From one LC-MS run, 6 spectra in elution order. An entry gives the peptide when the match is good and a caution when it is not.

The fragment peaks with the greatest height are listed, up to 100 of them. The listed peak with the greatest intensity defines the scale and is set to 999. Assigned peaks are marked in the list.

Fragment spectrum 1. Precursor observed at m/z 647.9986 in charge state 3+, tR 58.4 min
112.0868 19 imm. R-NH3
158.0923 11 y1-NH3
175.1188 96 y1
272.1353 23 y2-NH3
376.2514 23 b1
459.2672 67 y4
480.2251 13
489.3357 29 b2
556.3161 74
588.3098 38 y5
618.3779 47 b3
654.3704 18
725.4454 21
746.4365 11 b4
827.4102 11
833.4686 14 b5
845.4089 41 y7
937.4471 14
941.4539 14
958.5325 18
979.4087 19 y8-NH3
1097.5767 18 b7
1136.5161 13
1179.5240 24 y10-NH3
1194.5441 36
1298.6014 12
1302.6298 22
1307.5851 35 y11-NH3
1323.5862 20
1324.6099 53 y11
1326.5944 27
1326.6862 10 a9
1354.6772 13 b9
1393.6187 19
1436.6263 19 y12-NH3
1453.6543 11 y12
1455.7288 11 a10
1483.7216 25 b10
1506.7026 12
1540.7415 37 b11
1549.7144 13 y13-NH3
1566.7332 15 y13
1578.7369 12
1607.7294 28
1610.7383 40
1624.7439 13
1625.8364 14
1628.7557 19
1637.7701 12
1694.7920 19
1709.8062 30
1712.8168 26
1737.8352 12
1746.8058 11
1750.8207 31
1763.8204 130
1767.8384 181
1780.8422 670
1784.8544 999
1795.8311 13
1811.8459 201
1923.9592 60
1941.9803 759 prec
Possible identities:
* (+304.21)-AIEQSIEQEEGLNR, carrying a sodium ion in place of a proton (+21.982 Da) at an undetermined site, probability 0.90

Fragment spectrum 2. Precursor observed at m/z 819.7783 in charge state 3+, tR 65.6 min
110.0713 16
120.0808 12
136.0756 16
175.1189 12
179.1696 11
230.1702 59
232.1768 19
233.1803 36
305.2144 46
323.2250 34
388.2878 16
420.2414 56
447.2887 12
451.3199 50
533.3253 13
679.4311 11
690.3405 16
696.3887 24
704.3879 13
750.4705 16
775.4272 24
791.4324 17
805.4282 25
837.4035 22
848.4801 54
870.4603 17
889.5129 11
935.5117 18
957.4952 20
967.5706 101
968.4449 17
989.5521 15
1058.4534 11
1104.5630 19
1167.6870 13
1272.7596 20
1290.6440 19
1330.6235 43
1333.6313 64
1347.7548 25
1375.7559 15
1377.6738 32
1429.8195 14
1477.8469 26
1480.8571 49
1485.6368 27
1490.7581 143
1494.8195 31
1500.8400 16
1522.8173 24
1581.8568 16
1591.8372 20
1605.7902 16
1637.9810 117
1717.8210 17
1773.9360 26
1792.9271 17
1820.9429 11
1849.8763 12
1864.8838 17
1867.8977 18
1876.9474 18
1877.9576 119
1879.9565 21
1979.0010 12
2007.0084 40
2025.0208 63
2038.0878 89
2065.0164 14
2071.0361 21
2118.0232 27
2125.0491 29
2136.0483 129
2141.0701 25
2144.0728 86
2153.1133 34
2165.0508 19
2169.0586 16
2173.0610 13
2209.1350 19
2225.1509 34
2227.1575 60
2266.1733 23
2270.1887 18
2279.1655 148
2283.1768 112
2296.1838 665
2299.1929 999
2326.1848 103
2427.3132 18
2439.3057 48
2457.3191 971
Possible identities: unidentified

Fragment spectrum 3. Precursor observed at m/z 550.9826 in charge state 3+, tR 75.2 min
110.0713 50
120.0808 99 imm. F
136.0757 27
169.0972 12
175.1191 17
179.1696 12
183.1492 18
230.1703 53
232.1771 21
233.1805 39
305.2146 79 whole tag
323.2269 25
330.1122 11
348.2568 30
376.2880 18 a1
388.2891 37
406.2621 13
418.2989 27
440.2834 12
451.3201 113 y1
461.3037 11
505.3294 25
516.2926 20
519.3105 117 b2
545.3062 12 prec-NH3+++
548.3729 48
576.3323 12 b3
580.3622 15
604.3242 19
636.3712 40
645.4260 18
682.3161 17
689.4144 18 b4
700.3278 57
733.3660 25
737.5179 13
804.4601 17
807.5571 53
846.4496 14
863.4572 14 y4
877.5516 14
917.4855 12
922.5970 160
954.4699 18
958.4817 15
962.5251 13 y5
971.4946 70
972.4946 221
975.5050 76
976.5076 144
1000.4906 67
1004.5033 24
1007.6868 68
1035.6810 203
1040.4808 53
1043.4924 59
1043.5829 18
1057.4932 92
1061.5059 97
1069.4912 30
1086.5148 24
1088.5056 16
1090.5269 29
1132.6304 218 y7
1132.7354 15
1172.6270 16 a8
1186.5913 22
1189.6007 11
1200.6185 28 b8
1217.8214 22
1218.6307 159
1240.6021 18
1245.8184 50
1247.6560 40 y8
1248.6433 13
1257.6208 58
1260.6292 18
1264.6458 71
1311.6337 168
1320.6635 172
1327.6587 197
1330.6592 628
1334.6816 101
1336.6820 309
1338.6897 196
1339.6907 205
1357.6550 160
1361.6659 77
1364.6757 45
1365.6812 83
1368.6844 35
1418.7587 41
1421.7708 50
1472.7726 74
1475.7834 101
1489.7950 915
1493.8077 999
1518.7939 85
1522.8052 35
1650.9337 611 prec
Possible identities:
* (+304.21)-VDGLVNFEK(+304.21) plus a sodium ion in place of a proton (+21.982 Da), site not determined, probability 0.40

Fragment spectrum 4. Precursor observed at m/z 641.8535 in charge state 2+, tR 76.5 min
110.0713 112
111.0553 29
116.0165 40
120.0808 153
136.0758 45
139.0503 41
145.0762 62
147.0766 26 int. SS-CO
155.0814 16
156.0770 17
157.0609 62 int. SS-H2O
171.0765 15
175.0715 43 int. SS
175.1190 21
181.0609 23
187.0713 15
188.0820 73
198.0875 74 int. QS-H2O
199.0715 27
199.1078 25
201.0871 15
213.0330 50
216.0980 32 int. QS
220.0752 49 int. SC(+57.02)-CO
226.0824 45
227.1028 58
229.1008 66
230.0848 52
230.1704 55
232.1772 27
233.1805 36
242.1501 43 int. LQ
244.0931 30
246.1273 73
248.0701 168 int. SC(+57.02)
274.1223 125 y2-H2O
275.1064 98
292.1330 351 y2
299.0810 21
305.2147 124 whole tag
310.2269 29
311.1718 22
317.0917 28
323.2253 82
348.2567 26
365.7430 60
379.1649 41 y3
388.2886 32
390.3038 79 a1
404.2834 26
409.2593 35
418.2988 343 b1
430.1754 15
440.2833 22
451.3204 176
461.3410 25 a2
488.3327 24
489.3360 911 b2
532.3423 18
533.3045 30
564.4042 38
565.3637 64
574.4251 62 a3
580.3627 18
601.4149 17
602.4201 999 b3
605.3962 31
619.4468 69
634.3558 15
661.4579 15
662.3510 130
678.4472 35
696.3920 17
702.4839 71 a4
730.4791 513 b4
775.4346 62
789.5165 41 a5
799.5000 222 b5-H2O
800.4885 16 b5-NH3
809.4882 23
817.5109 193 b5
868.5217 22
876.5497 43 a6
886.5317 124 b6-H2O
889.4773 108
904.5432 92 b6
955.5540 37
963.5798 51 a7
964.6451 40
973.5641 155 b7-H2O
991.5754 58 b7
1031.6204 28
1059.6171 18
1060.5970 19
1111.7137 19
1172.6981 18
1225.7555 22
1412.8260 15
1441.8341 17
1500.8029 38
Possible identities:
* (+304.21)-LALQSSSC(+57.02)L, probability 0.99

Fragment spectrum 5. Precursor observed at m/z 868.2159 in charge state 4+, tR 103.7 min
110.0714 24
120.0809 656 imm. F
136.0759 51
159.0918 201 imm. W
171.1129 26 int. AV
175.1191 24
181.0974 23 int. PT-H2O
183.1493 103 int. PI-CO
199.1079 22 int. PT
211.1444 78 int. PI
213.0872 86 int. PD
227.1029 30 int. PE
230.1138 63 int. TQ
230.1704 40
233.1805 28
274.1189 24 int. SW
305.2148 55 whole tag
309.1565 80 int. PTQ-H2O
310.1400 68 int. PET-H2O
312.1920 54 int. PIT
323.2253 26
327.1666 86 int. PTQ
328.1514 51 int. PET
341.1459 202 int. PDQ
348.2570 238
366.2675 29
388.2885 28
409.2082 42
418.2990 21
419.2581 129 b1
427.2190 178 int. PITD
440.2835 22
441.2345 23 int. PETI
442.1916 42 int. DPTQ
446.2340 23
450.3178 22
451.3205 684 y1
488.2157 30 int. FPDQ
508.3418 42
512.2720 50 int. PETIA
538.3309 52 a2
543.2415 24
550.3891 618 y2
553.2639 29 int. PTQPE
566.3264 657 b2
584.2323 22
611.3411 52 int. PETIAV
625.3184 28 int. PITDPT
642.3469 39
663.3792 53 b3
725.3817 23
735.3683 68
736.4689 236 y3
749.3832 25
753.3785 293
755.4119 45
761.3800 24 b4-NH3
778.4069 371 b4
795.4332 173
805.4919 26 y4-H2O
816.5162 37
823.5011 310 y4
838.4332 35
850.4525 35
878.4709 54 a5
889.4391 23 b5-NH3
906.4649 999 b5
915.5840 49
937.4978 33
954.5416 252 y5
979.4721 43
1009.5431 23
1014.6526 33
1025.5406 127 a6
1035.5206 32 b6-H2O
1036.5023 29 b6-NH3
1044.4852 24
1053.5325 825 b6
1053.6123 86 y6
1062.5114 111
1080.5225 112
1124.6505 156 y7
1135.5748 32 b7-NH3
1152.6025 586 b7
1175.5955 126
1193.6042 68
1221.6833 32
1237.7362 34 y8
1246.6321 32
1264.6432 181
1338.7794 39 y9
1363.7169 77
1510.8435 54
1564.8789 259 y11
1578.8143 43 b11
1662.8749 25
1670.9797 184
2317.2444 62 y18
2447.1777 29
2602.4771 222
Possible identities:
* (+304.21)-NFPDQFVPITDPTQPETIAVMSWVK(+304.21) picked at isotope +1, probability 0.99

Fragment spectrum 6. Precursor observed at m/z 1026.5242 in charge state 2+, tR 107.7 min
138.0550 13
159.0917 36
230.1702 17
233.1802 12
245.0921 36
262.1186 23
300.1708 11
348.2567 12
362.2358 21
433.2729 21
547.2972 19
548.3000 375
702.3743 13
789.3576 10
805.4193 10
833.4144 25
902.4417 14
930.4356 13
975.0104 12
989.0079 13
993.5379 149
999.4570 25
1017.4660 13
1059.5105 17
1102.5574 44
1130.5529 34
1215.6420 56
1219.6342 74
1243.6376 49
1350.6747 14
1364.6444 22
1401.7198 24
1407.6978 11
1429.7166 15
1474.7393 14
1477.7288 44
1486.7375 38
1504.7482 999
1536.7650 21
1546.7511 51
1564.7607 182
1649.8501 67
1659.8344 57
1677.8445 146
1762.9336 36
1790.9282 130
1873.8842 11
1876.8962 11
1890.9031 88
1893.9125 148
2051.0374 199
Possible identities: no confident match

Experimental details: The origin of the sample is Rattus norvegicus. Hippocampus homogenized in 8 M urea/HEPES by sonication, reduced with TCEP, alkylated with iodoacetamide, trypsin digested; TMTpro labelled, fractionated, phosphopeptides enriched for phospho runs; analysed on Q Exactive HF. The sample: material: hippocampus; time: aged (70 weeks old at start); tmt mix: ethanol gavage and water gavage rats; fraction: 7. The sample was digested using trypsin. The mass spectrometer was Q Exactive HF.